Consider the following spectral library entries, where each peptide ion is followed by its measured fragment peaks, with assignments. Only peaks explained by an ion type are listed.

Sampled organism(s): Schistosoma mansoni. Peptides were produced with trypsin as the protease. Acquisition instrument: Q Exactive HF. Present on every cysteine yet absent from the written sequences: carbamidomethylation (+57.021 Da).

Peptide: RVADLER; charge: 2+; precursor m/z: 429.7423
[72.081 24] "imm. V";
[84.045 3] "imm. E-H2O";
[86.097 13] "imm. L/I";
[88.039 2] "imm. D";
[102.055 7] "imm. E";
[112.087 7] "imm. R-NH3";
[157.108 5] "y1-H2O";
[158.092 7] "y1-NH3";
[175.119 32] "y1";
[239.149 1] "b2-NH3";
[287.134 2] "y2-NH3";
[400.219 3] "y3-NH3";
[417.244 30] "y3";
[425.213 11] "b4-NH3";
[442.240 45] "b4";
[532.271 1] "y4";
[538.298 4] "b5-NH3";
[555.323 14] "b5";
[603.309 15] "y5";
[656.370 10] "a6";
[684.365 13] "b6";
[702.377 12] "y6";
[858.476 100] "precursor"
ID confidence: 99%

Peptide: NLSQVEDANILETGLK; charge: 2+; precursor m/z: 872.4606
[129.102 16] "y1-H2O";
[130.086 11] "y1-NH3";
[147.112 14] "y1";
[200.139 100] "a2";
[228.134 78] "b2";
[297.156 14] "b3-H2O";
[315.165 12] "b3";
[341.219 8] "internal NIL";
[418.267 21] "y4";
[443.222 8] "b4";
[547.307 21] "y5";
[660.390 17] "y6";
[887.517 15] "y8";
[1073.583 16] "y10"
ID confidence: 99%